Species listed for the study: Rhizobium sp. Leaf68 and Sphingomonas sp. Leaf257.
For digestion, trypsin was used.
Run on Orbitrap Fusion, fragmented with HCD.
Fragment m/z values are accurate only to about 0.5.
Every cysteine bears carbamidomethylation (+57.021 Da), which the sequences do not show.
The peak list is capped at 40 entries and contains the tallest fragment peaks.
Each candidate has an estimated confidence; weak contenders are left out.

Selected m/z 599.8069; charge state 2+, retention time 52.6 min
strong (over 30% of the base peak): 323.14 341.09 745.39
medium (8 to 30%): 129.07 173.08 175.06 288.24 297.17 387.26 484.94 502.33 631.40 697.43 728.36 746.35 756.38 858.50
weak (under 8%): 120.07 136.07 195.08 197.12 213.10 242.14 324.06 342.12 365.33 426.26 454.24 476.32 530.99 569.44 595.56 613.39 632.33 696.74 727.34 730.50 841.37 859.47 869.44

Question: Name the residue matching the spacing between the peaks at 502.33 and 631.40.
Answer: Gap of 129.07 observed, consistent with residue mass 129.04 for glutamate (E).

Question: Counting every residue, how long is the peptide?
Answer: Residue count: 10.

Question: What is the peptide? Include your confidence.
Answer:
  (pyro)-QTQINEDVIR (0.99)

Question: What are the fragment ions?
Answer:
  175.06 y1
  195.08 b2-H2O
  213.10 b2
  288.24 y2
  323.14 b3-H2O
  341.09 b3
  387.26 y3
  426.26 a4
  454.24 b4
  484.94 y8-H2O²⁺
  502.33 y4
  613.39 y5-H2O
  631.40 y5
  632.33 y5 iso1
  697.43 b6
  727.34 y6-H2O
  728.36 y6-NH3
  745.39 y6
  746.35 y6 iso1
  841.37 y7-NH3
  858.50 y7
  859.47 y7 iso1

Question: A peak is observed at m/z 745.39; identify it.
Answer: mz=745.39; ion=y6; description=the last 6 residues (NEDVIR), charge 1+